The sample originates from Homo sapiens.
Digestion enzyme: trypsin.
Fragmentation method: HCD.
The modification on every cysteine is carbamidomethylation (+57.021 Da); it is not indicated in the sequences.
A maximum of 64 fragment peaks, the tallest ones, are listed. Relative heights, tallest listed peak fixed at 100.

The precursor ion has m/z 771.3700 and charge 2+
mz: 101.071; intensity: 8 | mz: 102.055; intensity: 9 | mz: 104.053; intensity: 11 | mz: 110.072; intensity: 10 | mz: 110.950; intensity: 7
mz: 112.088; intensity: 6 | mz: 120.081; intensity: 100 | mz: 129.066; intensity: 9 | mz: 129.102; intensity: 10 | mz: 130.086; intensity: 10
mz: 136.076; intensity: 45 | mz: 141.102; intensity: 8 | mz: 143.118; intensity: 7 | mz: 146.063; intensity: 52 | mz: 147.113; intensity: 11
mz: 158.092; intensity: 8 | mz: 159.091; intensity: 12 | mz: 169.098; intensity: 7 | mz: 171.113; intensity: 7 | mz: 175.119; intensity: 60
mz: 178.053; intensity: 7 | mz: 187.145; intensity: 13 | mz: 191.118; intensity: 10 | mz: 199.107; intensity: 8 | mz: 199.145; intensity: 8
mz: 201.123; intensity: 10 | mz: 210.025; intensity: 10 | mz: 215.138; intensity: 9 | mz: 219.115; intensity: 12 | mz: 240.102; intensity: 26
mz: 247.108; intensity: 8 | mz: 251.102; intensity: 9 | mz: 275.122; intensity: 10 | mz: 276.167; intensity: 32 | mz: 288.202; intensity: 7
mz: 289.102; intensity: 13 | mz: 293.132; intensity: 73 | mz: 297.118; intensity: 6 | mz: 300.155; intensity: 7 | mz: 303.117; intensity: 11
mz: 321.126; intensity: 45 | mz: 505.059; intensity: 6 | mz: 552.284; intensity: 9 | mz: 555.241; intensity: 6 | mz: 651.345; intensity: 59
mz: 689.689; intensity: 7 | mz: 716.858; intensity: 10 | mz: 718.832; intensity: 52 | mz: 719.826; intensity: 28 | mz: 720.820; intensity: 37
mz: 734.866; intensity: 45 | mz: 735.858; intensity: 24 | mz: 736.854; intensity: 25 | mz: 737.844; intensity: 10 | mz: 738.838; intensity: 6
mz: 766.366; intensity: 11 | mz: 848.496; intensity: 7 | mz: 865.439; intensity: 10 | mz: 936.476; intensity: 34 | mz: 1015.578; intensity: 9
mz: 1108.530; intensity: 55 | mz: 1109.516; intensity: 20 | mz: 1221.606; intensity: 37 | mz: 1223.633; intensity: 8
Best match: [+42.0106]-MFLGDAVDVFETR (almost certain, 99%)
PTMs: acetylation on the N-terminus
Formula: C69H104N16O22S
Theoretical neutral mass: 1540.7232 Da
Precursor error: +1.5 ppm
Cleavages seen: 9 of 12
Protein: Nucleoporin p58/p45 (NUP58, Q9BVL2)
Position in protein: 423-435
Taxon: Homo sapiens
Precursor neutral mass: 1540.725 Da
Stretches of unproven order: M1-F2, G4-D5, F10-E11
Explained peaks:
- 102.06: imm. E
- 104.05: imm. M
- 112.09: imm. R-NH3
- 120.08: imm. F
- 143.12: internal LG-CO
- 146.06: a1+
- 158.09: y1-NH3+
- 171.11: internal LG
- 175.12: y1+
- 276.17: y2+
- 293.13: a2+
- 303.12: b2-H2O+
- 321.13: b2+
- 552.28: y4+
- 651.35: y5+
- 766.37: y6+
- 865.44: y7+
- 936.48: y8+
- 1108.53: y10+
- 1221.61: y11+